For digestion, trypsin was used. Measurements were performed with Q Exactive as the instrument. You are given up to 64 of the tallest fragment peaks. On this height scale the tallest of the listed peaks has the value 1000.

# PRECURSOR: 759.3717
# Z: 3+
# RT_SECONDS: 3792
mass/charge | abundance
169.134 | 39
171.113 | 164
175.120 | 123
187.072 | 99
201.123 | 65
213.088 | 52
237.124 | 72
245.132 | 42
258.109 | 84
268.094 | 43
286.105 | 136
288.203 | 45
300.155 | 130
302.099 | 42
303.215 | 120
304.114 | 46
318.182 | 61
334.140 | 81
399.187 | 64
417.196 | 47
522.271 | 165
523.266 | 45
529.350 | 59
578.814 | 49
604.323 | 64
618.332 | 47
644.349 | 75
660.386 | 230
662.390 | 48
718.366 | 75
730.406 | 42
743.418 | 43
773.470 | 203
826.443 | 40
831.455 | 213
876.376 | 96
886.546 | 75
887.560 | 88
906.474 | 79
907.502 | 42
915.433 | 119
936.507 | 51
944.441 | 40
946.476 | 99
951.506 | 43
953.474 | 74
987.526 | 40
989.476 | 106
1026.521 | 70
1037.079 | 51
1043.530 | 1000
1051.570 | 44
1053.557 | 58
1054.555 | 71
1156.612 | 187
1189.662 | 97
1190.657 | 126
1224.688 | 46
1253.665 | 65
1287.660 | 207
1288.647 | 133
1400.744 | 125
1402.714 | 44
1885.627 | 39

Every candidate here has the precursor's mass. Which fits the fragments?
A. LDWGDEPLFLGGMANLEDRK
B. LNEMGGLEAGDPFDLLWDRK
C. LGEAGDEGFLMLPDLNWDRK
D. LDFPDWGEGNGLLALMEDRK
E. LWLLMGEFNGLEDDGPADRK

C = LGEAGDEGFLMLPDLNWDRK. Number of matched b and y ions: 1 for A, 3 for B, 16 for C, 1 for D and 1 for E.

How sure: very strong
Identified fragments: y2 +RK (303.215); y4 +WD (604.323); y5 +N (718.366); y6 +L (831.455); y7 +D (946.476); y8 +P (1043.530); y8²⁺ (522.271); y9 +L (1156.612); y9²⁺ (578.814); y10 +M (1287.660); y11 +L (1400.744); y16²⁺ (953.474); b2 +LG (171.113); b3 +E (300.155); b9 (876.376); b10 +L (989.476); int. GE (187.072); int. PD (213.088); int. LM (245.132); int. GEA (258.109); int. GDE (302.099); int. GFL (318.182); int. EGF (334.140)